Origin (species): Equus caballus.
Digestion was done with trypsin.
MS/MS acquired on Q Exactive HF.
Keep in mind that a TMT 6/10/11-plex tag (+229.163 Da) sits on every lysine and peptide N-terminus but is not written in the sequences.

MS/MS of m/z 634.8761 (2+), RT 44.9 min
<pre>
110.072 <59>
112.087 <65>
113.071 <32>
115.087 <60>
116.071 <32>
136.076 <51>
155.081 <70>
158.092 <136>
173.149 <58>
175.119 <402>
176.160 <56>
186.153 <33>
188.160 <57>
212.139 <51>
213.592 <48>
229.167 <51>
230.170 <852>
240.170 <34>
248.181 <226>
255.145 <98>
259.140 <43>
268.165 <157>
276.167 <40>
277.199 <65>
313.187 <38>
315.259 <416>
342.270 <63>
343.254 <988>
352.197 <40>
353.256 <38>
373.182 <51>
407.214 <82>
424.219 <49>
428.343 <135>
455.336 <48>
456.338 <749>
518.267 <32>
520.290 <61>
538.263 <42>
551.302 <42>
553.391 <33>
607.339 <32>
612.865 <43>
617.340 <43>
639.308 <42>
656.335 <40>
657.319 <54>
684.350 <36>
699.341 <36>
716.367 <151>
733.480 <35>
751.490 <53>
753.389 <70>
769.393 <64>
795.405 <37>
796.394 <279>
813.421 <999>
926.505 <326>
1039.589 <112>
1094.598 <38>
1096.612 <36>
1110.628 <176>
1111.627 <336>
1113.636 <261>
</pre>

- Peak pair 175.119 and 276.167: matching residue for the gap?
  The match is threonine (T): gap 101.048, residue mass 101.048.

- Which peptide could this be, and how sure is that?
  LLPPTQNTR
Match confidence: secure, 99%
Lower-ranked matches: none

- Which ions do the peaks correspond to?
  y1 175.119
y2 276.167
y4 518.267
y6 716.367
y7 813.421
y7(2+) 407.214
y8 926.505
b1 343.254
b2 456.338
b3 553.391
b5 751.490
y1-NH3 158.092
y2-NH3 259.140
y3-NH3 373.182
y6-NH3 699.341
y7-H2O 795.405
y7-NH3 796.394
b5-H2O 733.480
a1 315.259
a2 428.343
internal-PPTQ 424.219
internal-PPTQN 538.263
internal-PPTQNT 639.308
imm R-NH3 112.087
cleaved tag 230.170

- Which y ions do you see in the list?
  y1, y2, y4, y6, y7 and y8.

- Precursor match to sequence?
  The m/z should be 634.8798 in theory, so the error is -5.9 ppm.

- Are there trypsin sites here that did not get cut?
  Missed sites: 0.

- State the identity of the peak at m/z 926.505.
  Peak at m/z 926.505, assigned y8: the last 8 residues (LPPTQNTR), charge 1+.